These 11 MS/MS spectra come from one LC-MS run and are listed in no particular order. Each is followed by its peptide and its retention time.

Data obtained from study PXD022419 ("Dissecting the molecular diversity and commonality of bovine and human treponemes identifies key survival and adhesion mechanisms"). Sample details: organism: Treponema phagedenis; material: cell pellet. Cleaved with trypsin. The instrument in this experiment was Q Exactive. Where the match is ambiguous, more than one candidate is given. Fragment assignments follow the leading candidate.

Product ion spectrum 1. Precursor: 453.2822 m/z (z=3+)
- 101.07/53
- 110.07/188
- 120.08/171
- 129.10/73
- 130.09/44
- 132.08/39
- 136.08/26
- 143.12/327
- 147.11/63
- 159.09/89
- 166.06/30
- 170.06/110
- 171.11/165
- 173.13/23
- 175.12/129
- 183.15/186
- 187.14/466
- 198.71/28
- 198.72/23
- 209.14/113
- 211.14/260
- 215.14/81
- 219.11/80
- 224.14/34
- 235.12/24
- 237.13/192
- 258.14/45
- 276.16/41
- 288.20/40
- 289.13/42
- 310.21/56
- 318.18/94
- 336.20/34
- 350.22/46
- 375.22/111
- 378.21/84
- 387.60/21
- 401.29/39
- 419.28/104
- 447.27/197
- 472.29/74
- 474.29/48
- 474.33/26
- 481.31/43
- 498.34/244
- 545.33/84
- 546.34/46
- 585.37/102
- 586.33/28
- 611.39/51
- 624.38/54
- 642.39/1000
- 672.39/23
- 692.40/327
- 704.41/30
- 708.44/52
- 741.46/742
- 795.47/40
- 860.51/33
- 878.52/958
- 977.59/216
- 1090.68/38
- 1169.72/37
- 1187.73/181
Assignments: 642.39 [y6], 878.52 [y8], 741.46 [y7], 143.12 [a2], 211.14 [int(PL)], 498.34 [y4], 977.59 [y9], 447.27 [int(PLVH)], 237.13 [int(VH)], 110.07 [immonium H], 183.15 [int(PL-CO)], 1187.73 [y11], 171.11 [b2], 175.12 [y1], 209.14 [int(VH-CO)], 585.37 [y5], 310.21 [int(PLV)], 624.38 [y6-H2O], 350.22 [int(LVH)], 546.34 [int(PLVHV)], 481.31 [y4-NH3], 288.20 [y2], 401.29 [y3], 1090.68 [y10], 1169.72 [y11-H2O], 336.20 [int(VHV)]
Peptide: VAPLVHVGSPLIR
How sure: secure, 99%
Likely also present: TLFAVVEK (2+, m/z 453.77): 147.11 [y1], 215.14 [b2], 276.16 [y2], 375.22 [y3], 474.29 [y4], 545.33 [y5], 692.40 [y6]
Elution time: 46.1 minutes

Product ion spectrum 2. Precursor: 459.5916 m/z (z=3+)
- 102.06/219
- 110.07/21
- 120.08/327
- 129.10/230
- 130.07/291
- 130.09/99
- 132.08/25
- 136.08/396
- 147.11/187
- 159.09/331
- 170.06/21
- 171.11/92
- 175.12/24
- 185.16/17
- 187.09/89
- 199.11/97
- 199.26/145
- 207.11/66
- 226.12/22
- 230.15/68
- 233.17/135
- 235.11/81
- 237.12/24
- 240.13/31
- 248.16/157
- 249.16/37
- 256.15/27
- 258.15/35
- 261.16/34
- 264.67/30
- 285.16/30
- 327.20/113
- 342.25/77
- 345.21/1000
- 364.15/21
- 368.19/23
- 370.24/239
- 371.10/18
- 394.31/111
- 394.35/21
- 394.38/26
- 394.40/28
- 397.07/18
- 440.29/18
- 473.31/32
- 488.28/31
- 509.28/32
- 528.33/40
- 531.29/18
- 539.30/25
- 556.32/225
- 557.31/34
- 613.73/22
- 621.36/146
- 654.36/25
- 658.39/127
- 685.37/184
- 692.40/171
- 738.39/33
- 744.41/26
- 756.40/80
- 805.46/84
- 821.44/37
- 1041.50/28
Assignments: 345.21 [y3], 136.08 [immonium Y], 159.09 [immonium W], 370.24 [b4], 129.10 [y1-H2O], 556.32 [b5], 102.06 [immonium E], 147.11 [y1], 685.37 [b6], 692.40 [y6], 248.16 [y2], 621.36 [y5], 327.20 [y3-H2O], 130.09 [y1-NH3], 199.11 [int(PT)], 171.11 [int(PT-CO)], 235.11 [int(AY)], 756.40 [b7], 342.25 [a4], 230.15 [y2-H2O], 207.11 [int(AY-CO)], 528.33 [a5], 821.44 [y7], 738.39 [b7-H2O], 240.13 [b3-NH3], 539.30 [b5-NH3], 364.15 [int(EAY)], 440.29 [y4-H2O]
Peptide: KGALWEAYLPTK
How sure: secure, 99%
Elution time: 54.2 minutes

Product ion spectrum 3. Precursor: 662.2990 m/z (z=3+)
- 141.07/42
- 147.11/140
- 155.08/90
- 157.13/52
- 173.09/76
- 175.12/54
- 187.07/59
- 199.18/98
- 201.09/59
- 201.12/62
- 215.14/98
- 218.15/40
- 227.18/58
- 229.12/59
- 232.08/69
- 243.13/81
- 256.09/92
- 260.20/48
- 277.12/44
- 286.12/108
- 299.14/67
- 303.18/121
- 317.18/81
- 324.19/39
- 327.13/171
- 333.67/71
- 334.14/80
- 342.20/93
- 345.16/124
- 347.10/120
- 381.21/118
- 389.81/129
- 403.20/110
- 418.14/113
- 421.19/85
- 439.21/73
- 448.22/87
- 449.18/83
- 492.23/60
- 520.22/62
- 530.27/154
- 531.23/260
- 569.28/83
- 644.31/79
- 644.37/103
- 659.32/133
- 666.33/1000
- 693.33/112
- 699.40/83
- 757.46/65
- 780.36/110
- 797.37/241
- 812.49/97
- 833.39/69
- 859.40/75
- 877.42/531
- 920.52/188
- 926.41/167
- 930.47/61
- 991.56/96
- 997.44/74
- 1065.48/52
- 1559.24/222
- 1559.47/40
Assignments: 666.33 [y6], 531.23 [b5], 797.37 [y7], 926.41 [y8], 147.11 [y1], 345.16 [int(C(cam)AL)], 347.10 [b3], 381.21 [y3], 418.14 [b4], 286.12 [int(MPG)], 569.28 [y5], 449.18 [int(PGMY)], 644.31 [b6], 997.44 [y9], 333.67 [y6++], 520.22 [int(PGMYA)], 201.12 [y2-NH3], 187.07 [b2], 218.15 [y2]
Peptide: ADC(cam)ALIGGETAEMPGMYAK
How sure: secure, 99%
Elution time: 55.7 minutes

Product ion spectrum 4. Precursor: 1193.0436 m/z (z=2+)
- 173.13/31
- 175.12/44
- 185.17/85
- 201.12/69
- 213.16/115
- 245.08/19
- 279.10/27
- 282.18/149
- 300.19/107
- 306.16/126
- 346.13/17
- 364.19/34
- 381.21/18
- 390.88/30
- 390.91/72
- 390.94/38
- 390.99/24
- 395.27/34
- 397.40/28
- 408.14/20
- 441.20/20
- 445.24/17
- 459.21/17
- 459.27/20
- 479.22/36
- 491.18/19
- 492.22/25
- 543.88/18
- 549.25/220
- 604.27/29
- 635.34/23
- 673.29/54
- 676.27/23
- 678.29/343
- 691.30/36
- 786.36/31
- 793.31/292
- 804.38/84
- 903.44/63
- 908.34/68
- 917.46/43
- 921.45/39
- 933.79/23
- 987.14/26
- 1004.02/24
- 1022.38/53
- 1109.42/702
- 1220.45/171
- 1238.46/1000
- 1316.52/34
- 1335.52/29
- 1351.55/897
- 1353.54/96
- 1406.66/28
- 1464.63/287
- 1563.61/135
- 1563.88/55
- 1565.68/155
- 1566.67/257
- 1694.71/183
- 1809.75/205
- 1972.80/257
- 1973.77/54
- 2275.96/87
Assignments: 1238.46 [y11], 1351.55 [y12], 1109.42 [y10], 678.29 [y6], 793.31 [y7], 1464.63 [y13], 1566.67 [y14 isotope], 1972.80 [y17], 549.25 [y5], 1809.75 [y16], 1694.71 [y15], 1220.45 [y11-H2O], 1565.68 [y14], 282.18 [b3-H2O], 306.16 [y2], 213.16 [b2], 300.19 [b3], 185.17 [a2], 201.12 [int(SL)], 908.34 [y8], 903.44 [b8-H2O], 1022.38 [y9], 175.12 [y1], 921.45 [b8], 479.22 [int(SLYD)], 364.19 [int(SLY)], 395.27 [b4-H2O], 173.13 [int(SL-CO)], 279.10 [int(YD)], 492.22 [y4], 676.27 [y12++], 408.14 [int(YDE)], 245.08 [int(DE)], 346.13 [int(DET)], 459.21 [int(DETL)]
Peptide: LVSLYDETLIESNDDEGGEMR
How sure: secure, 99%
Elution time: 62.5 minutes

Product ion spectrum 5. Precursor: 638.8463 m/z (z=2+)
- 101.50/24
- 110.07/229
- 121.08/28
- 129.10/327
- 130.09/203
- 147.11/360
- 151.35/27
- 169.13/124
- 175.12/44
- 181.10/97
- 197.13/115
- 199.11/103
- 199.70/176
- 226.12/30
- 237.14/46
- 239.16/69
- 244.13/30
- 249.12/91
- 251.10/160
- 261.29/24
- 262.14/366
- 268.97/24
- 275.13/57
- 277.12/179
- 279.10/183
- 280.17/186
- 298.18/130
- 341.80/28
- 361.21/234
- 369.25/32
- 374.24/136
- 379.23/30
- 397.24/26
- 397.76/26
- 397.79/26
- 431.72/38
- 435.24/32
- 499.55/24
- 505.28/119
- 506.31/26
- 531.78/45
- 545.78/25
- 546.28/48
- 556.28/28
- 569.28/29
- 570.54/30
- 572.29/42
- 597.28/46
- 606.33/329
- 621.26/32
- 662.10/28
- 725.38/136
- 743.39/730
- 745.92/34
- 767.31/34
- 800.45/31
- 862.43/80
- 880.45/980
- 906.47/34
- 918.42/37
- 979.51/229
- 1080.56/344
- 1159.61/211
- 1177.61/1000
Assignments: 1177.61 [y11], 880.45 [y8], 743.39 [y7], 147.11 [y1], 1080.56 [y10], 606.33 [y6], 129.10 [y1-H2O], 110.07 [immonium H], 979.51 [y9], 1159.61 [y11-H2O], 130.09 [y1-NH3], 280.17 [b3-H2O], 374.24 [y4], 725.38 [y7-H2O], 298.18 [b3], 169.13 [a2], 505.28 [y5], 197.13 [b2], 199.11 [int(PT)], 181.10 [int(PT-H2O)], 862.43 [y8-H2O], 275.13 [int(HH)], 237.14 [int(VH)], 531.78 [y10-H2O++], 572.29 [int(PTVHH)], 431.72 [y8-H2O++], 435.24 [int(PTVH)], 369.25 [a4], 379.23 [b4-H2O], 397.24 [b4]
Peptide: VPTVHHTMGGLK
How sure: secure, 99%
Elution time: 23.0 minutes

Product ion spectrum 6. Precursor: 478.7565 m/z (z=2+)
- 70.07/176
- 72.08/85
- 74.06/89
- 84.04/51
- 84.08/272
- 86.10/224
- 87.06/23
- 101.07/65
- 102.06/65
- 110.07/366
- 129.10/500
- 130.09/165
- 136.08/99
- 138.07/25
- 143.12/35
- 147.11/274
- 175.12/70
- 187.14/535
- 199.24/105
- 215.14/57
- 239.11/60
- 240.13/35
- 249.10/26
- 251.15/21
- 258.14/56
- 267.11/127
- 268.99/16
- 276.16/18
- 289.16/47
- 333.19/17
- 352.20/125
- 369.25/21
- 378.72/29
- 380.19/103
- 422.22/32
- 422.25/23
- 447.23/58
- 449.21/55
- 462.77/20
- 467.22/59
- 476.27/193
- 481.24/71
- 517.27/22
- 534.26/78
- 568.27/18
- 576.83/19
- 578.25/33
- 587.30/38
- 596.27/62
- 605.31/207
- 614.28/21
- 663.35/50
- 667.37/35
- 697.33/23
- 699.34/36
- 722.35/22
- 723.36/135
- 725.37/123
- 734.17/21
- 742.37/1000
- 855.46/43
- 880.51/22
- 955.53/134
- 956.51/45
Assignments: 742.37 [y6], 187.14 [a2], 129.10 [y1-H2O], 110.07 [immonium H], 147.11 [y1], 84.08 [immonium K-NH3], 86.10 [immonium L/I], 605.31 [y5], 476.27 [y4], 130.09 [y1-NH3], 267.11 [int(HE)], 352.20 [b3], 380.19 [int(LHE)], 74.06 [a1], 481.24 [b4], 102.06 [immonium E], 239.11 [int(HE-CO)], 467.22 [int(HELS)], 215.14 [b2], 258.14 [y2-H2O], 84.04 [immonium E-H2O], 663.35 [b6-H2O], 855.46 [y7], 587.30 [y5-H2O], 249.10 [int(HE-H2O)], 251.15 [int(LH)], 276.16 [y2]
Peptide: TLHELSEK
How sure: secure, 99%
Likely also present: GKVHVTDYSNASR (3+, m/z 478.58): 175.12 [y1], 333.19 [y3], 422.25 [b4], 447.23 [y4], 534.26 [y5], 697.33 [y6]
Elution time: 19.2 minutes

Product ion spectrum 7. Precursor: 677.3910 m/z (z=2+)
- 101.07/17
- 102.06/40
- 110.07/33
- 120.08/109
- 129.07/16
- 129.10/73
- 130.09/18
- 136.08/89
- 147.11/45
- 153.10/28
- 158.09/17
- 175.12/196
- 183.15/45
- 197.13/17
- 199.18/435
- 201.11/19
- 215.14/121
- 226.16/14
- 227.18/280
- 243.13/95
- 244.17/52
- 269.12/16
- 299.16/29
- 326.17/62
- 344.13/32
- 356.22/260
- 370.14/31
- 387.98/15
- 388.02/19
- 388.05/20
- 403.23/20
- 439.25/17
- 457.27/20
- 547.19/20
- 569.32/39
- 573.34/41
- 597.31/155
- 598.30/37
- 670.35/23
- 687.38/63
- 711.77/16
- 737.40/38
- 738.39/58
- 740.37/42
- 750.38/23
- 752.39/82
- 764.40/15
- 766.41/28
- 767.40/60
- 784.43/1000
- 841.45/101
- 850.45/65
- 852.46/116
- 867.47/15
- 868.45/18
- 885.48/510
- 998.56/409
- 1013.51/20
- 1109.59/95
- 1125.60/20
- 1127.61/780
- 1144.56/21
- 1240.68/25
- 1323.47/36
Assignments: 784.43 [y7], 1127.61 [y10], 885.48 [y8], 199.18 [a2], 998.56 [y9], 227.18 [b2], 356.22 [b3], 175.12 [y1], 215.14 [int(IT)], 243.13 [int(IE)], 1109.59 [y10-H2O], 687.38 [y6], 767.40 [y7-NH3], 573.34 [y5], 102.06 [immonium E], 1240.68 [y11], 670.35 [y6-NH3], 457.27 [int(IEIT)], 403.23 [y3], 868.45 [y8-NH3], 197.13 [int(IT-H2O)], 158.09 [y1-NH3], 269.12 [int(PNG)], 867.47 [y8-H2O]
Peptide: IIEITPNGIIDR
How sure: secure, 99%
Elution time: 61.7 minutes

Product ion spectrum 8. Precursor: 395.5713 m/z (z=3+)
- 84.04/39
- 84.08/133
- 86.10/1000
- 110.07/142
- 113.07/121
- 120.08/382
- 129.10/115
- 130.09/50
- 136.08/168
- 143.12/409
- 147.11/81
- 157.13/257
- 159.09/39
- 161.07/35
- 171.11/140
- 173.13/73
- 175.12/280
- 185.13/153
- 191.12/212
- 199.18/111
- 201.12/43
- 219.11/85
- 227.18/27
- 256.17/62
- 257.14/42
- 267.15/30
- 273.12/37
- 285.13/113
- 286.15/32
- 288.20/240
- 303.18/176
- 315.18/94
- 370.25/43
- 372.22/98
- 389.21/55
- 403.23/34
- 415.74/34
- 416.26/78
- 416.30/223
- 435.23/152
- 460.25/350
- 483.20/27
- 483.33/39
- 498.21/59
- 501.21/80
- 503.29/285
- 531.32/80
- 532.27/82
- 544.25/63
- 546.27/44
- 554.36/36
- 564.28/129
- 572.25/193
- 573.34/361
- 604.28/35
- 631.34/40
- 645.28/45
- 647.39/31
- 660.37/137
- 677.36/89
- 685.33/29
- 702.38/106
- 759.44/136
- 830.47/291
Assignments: 86.10 [immonium L/I], 143.12 [a2], 830.47 [y7], 416.30 [y3], 171.11 [b2], 660.37 [y5], 759.44 [y6], 84.08 [immonium K-NH3], 129.10 [y1-H2O], 147.11 [y1], 531.32 [y4], 256.17 [int(AIA)], 130.09 [y1-NH3], 84.04 [immonium E-H2O], 415.74 [y7++]
Peptide: AVAIAVEDIRK
How sure: secure, 99%
Likely also present: HFSEAISLGAR (3+, m/z 396.54): 175.12 [y1], 285.13 [b2], 303.18 [y3], 416.26 [y4], 501.21 [b4], 503.29 [y5], 572.25 [b5], 685.33 [b6]
Elution time: 36.0 minutes

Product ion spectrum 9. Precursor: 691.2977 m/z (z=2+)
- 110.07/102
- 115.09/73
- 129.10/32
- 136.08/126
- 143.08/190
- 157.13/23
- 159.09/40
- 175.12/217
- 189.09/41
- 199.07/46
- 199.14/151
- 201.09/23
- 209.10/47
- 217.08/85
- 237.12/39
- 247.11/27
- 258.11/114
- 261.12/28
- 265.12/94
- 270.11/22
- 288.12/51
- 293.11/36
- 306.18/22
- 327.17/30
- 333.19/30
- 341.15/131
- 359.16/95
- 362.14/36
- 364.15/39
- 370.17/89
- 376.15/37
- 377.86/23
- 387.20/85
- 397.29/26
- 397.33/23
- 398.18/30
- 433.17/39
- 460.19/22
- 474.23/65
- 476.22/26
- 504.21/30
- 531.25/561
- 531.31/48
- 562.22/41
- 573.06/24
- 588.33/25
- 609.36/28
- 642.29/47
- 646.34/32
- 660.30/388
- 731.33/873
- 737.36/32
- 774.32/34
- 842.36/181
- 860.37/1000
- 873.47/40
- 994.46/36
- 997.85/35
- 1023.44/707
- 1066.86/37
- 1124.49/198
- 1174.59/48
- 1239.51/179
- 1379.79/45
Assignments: 860.37 [y8], 731.33 [y7], 1023.44 [y9], 531.25 [y5], 660.30 [y6], 175.12 [y1], 1124.49 [y10], 143.08 [b2], 842.36 [y8-H2O], 1239.51 [y11], 341.15 [b4-H2O], 136.08 [immonium Y], 258.11 [b3], 359.16 [b4], 265.12 [int(TY)], 370.17 [y3-NH3], 387.20 [y3], 217.08 [int(DT)], 115.09 [a2], 474.23 [y4], 288.12 [int(ADT)], 642.29 [y6-H2O], 199.07 [int(DT-H2O)], 189.09 [int(DT-CO)], 364.15 [int(YEA)], 237.12 [int(TY-CO)], 293.11 [int(YE)], 504.21 [b5-H2O], 247.11 [int(TY-H2O)], 201.09 [int(EA)], 270.11 [int(ADT-H2O)]
Peptide: AADTYEAEGSPDR
How sure: secure, 99%
Elution time: 24.3 minutes

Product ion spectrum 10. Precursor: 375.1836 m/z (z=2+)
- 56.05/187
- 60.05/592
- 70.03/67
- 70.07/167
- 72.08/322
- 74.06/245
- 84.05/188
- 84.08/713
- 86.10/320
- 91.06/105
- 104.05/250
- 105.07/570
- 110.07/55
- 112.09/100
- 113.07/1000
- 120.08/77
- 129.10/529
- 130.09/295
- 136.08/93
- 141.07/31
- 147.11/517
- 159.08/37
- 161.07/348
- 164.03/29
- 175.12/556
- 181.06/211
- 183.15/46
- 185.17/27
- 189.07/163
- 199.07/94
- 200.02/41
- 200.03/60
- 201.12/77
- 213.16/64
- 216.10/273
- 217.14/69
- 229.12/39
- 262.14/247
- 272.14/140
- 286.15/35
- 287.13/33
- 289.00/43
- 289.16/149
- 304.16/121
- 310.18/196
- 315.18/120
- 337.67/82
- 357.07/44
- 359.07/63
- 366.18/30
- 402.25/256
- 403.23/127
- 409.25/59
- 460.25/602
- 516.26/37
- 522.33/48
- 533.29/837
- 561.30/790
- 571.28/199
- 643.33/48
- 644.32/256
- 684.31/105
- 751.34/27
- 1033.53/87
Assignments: 561.30 [y5], 460.25 [y4], 175.12 [y1], 161.07 [a2], 72.08 [immonium V], 104.05 [immonium M], 74.06 [immonium T], 84.05 [immonium E-H2O], 189.07 [b2], 403.23 [y3], 304.16 [y2], 112.09 [immonium R-NH3], 337.67 [y6-H2O++], 287.13 [y2-NH3], 366.18 [precursor-H2O++]
Peptide: GMTGVER
How sure: secure, 99%
Elution time: 19.2 minutes

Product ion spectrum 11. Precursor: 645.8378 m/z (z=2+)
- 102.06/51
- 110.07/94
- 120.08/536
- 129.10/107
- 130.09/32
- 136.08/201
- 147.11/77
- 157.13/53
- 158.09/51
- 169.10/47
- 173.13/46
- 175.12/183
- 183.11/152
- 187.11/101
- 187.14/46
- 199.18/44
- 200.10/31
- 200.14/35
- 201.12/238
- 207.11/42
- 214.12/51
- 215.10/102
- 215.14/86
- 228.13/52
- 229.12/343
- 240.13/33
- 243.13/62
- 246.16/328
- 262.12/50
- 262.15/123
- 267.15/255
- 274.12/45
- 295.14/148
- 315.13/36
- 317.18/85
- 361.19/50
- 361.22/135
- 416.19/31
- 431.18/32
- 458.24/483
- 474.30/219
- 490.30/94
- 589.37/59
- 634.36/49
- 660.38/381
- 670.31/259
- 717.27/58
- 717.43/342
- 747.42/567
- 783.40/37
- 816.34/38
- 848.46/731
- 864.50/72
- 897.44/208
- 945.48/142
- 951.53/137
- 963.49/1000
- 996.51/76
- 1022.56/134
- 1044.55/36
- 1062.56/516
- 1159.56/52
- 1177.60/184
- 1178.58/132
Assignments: 963.49 [y8], 848.46 [y7], 747.42 [y6], 1062.56 [y9], 660.38 [y5], 229.12 [b2], 201.12 [a2], 474.30 [y4], 1177.60 [y10], 175.12 [y1], 945.48 [y8-H2O], 361.22 [y3], 262.15 [y2], 215.10 [int(DV)], 187.11 [int(VS)], 158.09 [y1-NH3], 169.10 [int(VS-H2O)], 274.12 [int(SW)], 1044.55 [y9-H2O], 431.18 [int(DVDT)]
Peptide: LDVDTSWLVSR
How sure: secure, 99%
Elution time: 62.1 minutes